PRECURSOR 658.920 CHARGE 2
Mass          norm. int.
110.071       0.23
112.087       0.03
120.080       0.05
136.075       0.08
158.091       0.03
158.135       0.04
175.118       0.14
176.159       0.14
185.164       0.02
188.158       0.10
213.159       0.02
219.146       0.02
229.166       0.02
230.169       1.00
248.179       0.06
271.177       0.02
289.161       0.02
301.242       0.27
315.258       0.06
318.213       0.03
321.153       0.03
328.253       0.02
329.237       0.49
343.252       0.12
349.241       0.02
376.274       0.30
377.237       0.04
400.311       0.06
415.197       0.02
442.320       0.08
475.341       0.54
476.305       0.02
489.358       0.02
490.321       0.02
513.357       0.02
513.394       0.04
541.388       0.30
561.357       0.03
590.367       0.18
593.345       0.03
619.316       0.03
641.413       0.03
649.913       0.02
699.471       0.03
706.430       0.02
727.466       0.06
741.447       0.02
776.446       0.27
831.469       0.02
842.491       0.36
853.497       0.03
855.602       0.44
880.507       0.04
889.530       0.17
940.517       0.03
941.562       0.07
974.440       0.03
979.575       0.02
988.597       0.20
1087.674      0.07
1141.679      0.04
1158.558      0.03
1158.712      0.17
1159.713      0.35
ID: (tmt)-VVIWDVK(tmt)
Reliability: high, 99%
Alternative assignments: -
Mods: a TMT 6/10/11-plex tag on the N-terminus and a TMT 6/10/11-plex tag on K7
Backbone bonds with an ion: 6 of 6
Observed mass: 1315.825 Da
Order not shown by the fragments: none
Annotated peaks: 376.27 [y1] | 475.34 [y2] | 590.37 [y3] | 776.45 [y4] | 889.53 [y5] | 988.60 [y6] | 329.24 [b1] | 541.39 [b3] | 727.47 [b4] | 842.49 [b5] | 941.56 [b6] | 301.24 [a1] | 400.31 [a2] | 513.39 [a3] | 699.47 [a4] | 649.91 [precursor-H2O²⁺] | 185.16 [internal VI-CO] | 213.16 [internal VI] | 415.20 [internal IWD] | 230.17 [tag ion]

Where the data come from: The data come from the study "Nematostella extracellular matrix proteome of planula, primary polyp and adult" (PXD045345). Origin (species): Nematostella vectensis. The sample: material: decellularized mesoglea (extracellular matrix). The enzyme used for digestion was trypsin. Run on Q Exactive.